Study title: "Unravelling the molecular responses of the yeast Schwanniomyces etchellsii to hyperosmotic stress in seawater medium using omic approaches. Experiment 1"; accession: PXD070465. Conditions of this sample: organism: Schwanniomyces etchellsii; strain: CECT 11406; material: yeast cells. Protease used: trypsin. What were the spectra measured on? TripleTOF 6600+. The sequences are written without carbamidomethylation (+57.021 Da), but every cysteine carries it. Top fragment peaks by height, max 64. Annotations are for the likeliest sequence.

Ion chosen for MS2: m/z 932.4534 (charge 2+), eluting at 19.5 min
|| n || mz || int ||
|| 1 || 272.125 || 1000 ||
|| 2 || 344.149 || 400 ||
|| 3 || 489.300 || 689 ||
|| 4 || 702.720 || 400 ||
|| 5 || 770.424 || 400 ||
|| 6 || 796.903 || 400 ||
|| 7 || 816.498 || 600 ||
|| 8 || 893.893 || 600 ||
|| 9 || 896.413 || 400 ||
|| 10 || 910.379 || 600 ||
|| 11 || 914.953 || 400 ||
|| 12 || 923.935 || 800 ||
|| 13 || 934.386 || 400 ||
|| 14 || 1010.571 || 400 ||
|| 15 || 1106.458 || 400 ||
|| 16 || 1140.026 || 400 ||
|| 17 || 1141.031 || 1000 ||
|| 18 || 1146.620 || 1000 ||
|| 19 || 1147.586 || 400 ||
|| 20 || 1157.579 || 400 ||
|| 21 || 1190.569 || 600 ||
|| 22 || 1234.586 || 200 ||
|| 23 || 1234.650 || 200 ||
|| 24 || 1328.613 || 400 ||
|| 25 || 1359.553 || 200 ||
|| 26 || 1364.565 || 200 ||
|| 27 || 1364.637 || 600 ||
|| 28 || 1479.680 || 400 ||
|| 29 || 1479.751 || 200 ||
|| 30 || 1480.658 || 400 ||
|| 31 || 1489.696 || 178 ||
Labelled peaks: y4 = 489.300; y10 = 1146.620; y13 = 1479.680; y14 2+ = 796.903; b3 = 272.125; b9 = 934.386; precursor-NH3 2+ = 923.935; internal-DID = 344.149
Leading candidate: GVDIDMSTDDNVIDVKK - 0.90
Modified residues: none
Error: -0.5 ppm
Matched intensity: 35%
Cleavages seen: 5 of 16
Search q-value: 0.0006
Measured neutral mass: 1862.892 Da
Order taken from the database: G1-D3, D5-S7, T8-D9, D10-I13, D14-K17